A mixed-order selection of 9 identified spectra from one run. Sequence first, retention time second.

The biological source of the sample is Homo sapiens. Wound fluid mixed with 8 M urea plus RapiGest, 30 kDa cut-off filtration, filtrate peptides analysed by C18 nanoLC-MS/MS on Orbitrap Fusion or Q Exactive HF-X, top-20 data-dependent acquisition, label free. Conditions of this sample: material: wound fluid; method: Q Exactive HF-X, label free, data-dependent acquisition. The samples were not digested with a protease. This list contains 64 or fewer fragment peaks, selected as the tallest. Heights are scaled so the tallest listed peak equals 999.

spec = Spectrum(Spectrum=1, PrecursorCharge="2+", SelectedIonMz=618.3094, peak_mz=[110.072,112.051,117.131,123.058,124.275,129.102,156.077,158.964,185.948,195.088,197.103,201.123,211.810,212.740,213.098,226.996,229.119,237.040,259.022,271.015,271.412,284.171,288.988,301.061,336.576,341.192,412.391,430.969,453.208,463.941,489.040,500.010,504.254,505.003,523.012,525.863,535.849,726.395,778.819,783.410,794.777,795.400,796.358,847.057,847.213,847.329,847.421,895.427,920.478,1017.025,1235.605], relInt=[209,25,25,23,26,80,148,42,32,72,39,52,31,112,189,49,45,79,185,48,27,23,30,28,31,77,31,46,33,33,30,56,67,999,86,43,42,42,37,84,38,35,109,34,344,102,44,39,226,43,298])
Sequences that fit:
1) DLSHGSAQVKGH, 99%
Peak identities:
156.077  y1
213.098  y2
341.192  y3
726.395  y7
783.410  y8
920.478  y9
504.254  y10++
229.119  b2
453.208  b4
796.358  b8
895.427  b9
195.088  y2-H2O
201.123  a2
1235.605  p
110.072  H immonium
Eluted at 22.2 min

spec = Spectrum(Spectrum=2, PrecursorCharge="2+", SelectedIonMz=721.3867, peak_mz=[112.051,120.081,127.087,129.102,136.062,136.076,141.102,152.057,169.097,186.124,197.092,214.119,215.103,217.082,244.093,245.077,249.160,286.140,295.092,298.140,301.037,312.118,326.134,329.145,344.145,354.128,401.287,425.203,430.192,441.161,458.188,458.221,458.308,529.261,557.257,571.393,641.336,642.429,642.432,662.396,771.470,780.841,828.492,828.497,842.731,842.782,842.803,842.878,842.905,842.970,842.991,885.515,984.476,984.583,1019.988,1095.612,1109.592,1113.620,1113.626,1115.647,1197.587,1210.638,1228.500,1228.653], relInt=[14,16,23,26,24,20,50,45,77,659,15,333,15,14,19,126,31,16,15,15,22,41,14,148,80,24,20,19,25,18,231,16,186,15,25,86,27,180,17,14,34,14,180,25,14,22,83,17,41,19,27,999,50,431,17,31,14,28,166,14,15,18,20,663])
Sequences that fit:
1) NVDEVGGEALGRLL, 99%
Peak identities:
401.287  y3
458.308  y4
571.393  y5
642.429  y6
771.470  y7
828.492  y8
885.515  y9
984.583  y10
1113.626  y11
1228.653  y12
214.119  b2
329.145  b3
458.188  b4
557.257  b5
1197.587  b12
1095.612  y11-H2O
1210.638  y12-H2O
197.092  b2-NH3
312.118  b3-NH3
441.161  b4-NH3
186.124  a2
430.192  a4
529.261  a5
215.103  int. VD
217.082  int. DE-CO
244.093  int. GGE
245.077  int. DE
286.140  int. EVG
326.134  int. VDE-H2O
344.145  int. VDE
Eluted at 123.3 min

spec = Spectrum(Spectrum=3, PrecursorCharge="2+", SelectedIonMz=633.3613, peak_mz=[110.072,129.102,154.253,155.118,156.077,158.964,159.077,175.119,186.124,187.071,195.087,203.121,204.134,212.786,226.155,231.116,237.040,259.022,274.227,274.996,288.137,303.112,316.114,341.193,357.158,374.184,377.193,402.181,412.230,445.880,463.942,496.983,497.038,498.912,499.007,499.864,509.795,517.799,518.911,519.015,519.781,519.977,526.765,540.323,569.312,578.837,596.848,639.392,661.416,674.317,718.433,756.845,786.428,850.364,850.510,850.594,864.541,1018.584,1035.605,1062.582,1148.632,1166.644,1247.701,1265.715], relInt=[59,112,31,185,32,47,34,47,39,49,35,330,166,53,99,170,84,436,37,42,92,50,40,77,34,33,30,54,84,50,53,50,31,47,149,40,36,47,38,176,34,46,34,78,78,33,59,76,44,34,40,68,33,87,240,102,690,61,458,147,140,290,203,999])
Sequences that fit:
1) VMGNPKVKAHGK, 99%
Peak identities:
204.134  y2
341.193  y3
412.230  y4
540.323  y5
639.392  y6
864.541  y8
1035.605  y10
1166.644  y11
231.116  b2
288.137  b3
402.181  b4
1062.582  b10
129.102  y1-H2O
186.124  y2-H2O
1018.584  y10-NH3
509.795  y10-NH3++
203.121  a2
374.184  a4
1265.715  p
303.112  int. MGN
661.416  int. PKVKAH
110.072  H immonium
Eluted at 17.7 min

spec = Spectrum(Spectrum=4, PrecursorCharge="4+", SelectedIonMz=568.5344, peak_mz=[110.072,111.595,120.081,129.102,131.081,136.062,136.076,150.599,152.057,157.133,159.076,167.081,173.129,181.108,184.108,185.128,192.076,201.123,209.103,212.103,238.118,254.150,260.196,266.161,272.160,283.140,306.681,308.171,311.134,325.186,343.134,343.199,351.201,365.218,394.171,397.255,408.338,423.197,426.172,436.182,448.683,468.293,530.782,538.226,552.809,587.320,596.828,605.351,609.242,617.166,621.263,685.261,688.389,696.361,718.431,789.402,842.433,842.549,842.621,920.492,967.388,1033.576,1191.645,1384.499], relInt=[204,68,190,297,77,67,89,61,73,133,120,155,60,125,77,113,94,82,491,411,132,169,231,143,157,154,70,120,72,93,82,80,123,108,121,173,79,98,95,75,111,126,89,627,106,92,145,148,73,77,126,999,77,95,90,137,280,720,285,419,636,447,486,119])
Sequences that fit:
1) AHVDDM[+15.9949]PNALSALSDLHAHKL, 99%
Peak identities:
260.196  y2
397.255  y3
468.293  y4
605.351  y5
718.431  y6
920.492  y8
1033.576  y9
552.809  y10++
1191.645  y11
688.389  y13++
209.103  b2
308.171  b3
423.197  b4
212.103  b4++
538.226  b5
685.261  b6
343.134  b6++
448.683  b8++
967.388  b9
587.320  y11-H2O++
621.263  b6-CH4SO
181.108  a2
131.081  int. SA-CO
157.133  int. AL-CO
159.076  int. SA
173.129  int. LS-CO
185.128  int. AL
201.123  int. LS
254.150  int. ALS-H2O
266.161  int. HK
272.160  int. ALS
283.140  int. PNA
343.199  int. ALSA
110.072  H immonium
Eluted at 95.2 min

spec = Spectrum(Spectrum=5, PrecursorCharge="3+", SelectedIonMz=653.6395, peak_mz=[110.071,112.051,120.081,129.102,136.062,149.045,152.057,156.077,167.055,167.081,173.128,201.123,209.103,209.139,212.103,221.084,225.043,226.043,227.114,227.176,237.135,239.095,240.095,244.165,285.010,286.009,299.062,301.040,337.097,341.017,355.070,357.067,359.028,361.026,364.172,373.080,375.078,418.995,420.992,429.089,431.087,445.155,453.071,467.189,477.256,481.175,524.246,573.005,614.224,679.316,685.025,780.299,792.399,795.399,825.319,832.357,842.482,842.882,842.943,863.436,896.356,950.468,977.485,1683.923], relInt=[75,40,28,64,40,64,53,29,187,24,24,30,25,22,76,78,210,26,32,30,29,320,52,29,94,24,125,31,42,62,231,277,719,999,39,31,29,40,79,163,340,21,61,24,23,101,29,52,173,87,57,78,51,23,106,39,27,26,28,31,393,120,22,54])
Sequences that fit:
1) HVDDM[+15.9949]PNALSALSDLHAH, 99%
Peak identities:
156.077  y1
227.114  y2
364.172  y3
477.256  y4
679.316  y6
792.399  y7
863.436  y8
950.468  y9
237.135  b2
467.189  b4
614.224  b5
825.319  b7
896.356  b8
209.103  y2-H2O
832.357  b8-CH4SO
209.139  a2
110.071  H immonium
Eluted at 102.0 min

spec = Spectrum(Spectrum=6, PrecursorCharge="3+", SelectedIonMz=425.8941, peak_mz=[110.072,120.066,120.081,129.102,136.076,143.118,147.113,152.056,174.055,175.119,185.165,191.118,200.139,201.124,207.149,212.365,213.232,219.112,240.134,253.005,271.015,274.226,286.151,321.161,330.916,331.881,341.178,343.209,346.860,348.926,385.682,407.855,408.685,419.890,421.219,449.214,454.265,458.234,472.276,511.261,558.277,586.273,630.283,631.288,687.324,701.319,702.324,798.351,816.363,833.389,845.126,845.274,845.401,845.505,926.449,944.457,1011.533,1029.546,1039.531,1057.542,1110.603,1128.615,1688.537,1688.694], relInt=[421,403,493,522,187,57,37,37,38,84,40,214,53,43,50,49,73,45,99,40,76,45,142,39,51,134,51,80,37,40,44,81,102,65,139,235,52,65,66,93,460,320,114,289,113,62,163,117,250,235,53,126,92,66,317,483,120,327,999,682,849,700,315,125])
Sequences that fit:
1) REYHTEKLVT, 99%
Peak identities:
120.066  y1
286.151  b2
449.214  b3
586.273  b4
687.324  b5
816.363  b6
408.685  b6++
944.457  b7
1057.542  b8
201.124  y2-H2O
798.351  b6-H2O
926.449  b7-H2O
1039.531  b8-H2O
421.219  a3
558.277  a4
1029.546  a8
419.890  p-H2O+++
472.276  int. TEKL
110.072  H immonium
136.076  Y immonium
Eluted at 33.5 min

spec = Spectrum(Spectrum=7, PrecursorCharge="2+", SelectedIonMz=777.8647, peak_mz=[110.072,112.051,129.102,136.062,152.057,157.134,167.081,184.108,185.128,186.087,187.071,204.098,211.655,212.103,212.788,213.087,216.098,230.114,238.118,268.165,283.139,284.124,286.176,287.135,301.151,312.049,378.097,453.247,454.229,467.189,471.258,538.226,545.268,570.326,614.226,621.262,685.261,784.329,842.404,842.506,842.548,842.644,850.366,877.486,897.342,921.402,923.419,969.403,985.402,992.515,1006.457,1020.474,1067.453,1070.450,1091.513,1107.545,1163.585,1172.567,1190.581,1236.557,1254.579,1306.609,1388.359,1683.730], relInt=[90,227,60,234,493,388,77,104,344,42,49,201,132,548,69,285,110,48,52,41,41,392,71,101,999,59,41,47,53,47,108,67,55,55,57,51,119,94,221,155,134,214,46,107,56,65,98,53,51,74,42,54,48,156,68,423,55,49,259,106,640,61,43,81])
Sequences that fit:
1) ALTNAVAHVDDM[+15.9949]PNA, 99%
Peak identities:
204.098  y2
301.151  y3
985.402  y9
185.128  b2
286.176  b3
471.258  b5
570.326  b6
877.486  b9
992.515  b10
1107.545  b11
1254.579  b12
186.087  y2-H2O
187.071  y2-NH3
283.139  y3-H2O
284.124  y3-NH3
850.366  y8-CH4SO
897.342  y8-NH3
921.402  y9-CH4SO
1020.474  y10-CH4SO
1067.453  y10-NH3
1091.513  y11-CH4SO
1306.609  y13-CH4SO
268.165  b3-H2O
453.247  b5-H2O
454.229  b5-NH3
545.268  b11-H2O++
1190.581  b12-CH4SO
1236.557  b12-H2O
157.134  a2
184.108  int. PN-CO
212.103  int. PN
216.098  int. TN
287.135  int. TNA
378.097  int. DDM[+15.9949]
467.189  int. HVDD
110.072  H immonium
Eluted at 71.1 min

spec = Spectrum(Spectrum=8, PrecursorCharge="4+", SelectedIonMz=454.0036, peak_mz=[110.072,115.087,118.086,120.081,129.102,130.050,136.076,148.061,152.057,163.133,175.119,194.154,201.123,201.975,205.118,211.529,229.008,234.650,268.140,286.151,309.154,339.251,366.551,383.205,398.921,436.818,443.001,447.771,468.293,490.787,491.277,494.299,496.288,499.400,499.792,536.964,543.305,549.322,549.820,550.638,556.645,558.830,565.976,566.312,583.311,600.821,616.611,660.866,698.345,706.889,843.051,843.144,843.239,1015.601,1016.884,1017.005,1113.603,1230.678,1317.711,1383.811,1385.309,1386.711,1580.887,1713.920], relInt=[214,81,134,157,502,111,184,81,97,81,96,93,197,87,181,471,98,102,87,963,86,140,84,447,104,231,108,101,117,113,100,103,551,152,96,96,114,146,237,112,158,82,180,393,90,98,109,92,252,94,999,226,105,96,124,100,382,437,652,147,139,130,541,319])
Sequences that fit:
1) [+42.0106]-SRPLSDQEKRKQISV, 99%
Peak identities:
118.086  y1
205.118  y2
494.299  y8++
1230.678  y10
1317.711  y11
130.050  b1
286.151  b2
383.205  b3
496.288  b4
698.345  b6
536.964  b13+++
565.976  b14+++
549.322  y9-H2O++
549.820  y9-NH3++
706.889  y12-H2O++
268.140  b2-H2O
468.293  a4
Eluted at 50.0 min

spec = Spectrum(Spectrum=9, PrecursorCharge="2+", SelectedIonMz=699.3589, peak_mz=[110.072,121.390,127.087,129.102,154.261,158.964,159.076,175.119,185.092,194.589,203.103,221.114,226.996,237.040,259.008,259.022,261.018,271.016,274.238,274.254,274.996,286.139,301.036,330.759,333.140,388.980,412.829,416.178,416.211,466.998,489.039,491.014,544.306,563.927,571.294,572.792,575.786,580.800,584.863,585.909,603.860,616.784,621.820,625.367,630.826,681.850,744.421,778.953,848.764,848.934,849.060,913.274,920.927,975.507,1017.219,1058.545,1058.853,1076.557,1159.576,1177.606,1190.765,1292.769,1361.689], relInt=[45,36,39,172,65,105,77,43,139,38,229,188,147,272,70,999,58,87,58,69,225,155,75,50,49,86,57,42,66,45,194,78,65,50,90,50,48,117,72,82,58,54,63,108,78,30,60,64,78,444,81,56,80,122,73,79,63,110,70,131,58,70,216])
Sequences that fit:
1) TGKEKVTSGSTTTT, 99%
Peak identities:
221.114  y2
159.076  b2
416.211  b4
544.306  b5
744.421  b7
975.507  b10
1076.557  b11
1177.606  b12
203.103  y2-H2O
625.367  b6-H2O
1058.545  b11-H2O
1159.576  b12-H2O
580.800  b12-NH3++
630.826  b13-H2O++
333.140  int. TSGS
Eluted at 18.8 min